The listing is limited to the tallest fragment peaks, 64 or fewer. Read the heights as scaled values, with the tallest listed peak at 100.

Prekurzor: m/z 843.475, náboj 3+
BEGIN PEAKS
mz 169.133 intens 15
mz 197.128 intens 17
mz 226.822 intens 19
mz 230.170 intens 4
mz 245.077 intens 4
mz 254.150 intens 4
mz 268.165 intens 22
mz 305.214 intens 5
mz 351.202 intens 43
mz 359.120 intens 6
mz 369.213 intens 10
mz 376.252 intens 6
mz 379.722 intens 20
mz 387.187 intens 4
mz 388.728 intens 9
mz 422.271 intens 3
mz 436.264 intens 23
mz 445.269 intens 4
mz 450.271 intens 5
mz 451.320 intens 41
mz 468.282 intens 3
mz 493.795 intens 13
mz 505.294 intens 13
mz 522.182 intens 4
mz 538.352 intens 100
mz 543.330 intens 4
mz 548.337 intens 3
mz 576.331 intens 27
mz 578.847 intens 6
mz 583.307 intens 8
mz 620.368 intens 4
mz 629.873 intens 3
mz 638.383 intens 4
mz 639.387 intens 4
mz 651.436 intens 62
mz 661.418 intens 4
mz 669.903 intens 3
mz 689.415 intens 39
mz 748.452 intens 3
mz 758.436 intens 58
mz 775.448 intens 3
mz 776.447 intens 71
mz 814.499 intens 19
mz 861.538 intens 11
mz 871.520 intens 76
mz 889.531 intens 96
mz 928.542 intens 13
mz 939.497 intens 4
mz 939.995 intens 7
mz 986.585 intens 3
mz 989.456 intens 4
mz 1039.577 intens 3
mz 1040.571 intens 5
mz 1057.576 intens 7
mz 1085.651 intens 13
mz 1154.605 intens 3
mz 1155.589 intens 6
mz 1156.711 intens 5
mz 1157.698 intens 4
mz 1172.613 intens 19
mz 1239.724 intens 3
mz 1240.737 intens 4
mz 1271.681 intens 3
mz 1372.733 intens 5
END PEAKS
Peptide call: [TMTpro]-AEALSLPVATVDENYLSK[TMTpro]
Reliability: very high
Chemical formula: C101[13C]14H188N22[15N]4O36 | Calculated mass: 2527.4031 Da | Explained intensity: 80% | Bond coverage: 17 of 17 | Protein match: cysteine synthase (Bd1710, Q6MMC6) | Position in protein: 310-327 | Residues the ladder does not order: none
Peaks accounted for: PV-CO internal (169.13), PV internal (197.13), DE internal (245.08), PVA internal (268.17), tag ion (305.21), DEN internal (359.12), PVAT internal (369.21), b1 (376.25), ATVD internal (387.19), y1 (451.32), PVATV internal (468.28), b2 (505.29), DENY internal (522.18), y2 (538.35), a3 (548.34), b3 (576.33), PVATVD internal (583.31), y3 (651.44), a4 (661.42), b4 (689.42), a5 (748.45), b5-H2O (758.44), b5 (776.45), y4 (814.50), a6 (861.54), b6-H2O (871.52), b6 (889.53), y5 (928.54), b7 (986.59), y6-H2O (1039.58), y6 (1057.58), b8 (1085.65), y7-H2O (1154.61), y7-NH3 (1155.59), y7 (1172.61), b10-H2O (1239.72), b10-H2O iso1 (1240.74), y8 (1271.68), y9 (1372.73)

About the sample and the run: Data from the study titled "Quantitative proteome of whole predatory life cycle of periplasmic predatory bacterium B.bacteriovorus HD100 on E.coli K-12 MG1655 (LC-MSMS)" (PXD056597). The sample comes from Bdellovibrio bacteriovorus HD100. Conditions of this sample: strain: HD100 and K-12 MG1655; material: cell pellet; genotype: wild type; medium: Ca/HEPES buffer. Protease for the digest: trypsin. Measured on Orbitrap Fusion Lumos.